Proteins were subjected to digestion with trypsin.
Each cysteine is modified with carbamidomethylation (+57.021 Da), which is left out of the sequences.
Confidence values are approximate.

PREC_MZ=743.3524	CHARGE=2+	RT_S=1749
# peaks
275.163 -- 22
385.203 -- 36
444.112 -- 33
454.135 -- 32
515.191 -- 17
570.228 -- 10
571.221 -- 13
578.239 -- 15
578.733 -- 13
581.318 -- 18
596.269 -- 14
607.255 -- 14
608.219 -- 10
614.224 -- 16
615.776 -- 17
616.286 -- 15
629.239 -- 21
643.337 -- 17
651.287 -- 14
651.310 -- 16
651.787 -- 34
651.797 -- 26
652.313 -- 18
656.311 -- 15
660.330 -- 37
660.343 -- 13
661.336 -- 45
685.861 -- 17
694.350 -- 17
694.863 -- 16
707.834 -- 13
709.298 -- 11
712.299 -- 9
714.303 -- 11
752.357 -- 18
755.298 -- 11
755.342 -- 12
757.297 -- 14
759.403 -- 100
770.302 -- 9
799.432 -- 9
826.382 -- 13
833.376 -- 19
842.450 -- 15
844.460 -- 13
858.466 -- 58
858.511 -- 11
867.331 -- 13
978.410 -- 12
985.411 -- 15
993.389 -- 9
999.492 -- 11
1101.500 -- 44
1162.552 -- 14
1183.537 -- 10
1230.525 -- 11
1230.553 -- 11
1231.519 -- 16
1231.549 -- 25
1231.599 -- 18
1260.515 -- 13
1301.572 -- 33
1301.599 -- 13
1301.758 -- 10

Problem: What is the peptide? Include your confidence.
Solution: ALAEY[Phospho]VVQQEGAK
Confidence in the match: confident

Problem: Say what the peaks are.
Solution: 385.203 b4+; 607.255 y10-NH3++; 615.776 y10++; 651.287 y11++; 660.330 y6+; 707.834 y12++; 709.298 b6-H2O+; 759.403 y7+; 826.382 b7+; 858.466 y8+; 1101.500 y9+; 1230.553 y10+; 1301.572 y11+

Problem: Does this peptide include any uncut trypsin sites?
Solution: None.

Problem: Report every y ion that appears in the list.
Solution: y6, y7, y8, y9, y10, y11 and y12.

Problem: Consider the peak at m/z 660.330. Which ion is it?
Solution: m/z 660.330 = y6+; the last 6 residues (QQEGAK), charge 1+.

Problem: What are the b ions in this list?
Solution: b4 and b7.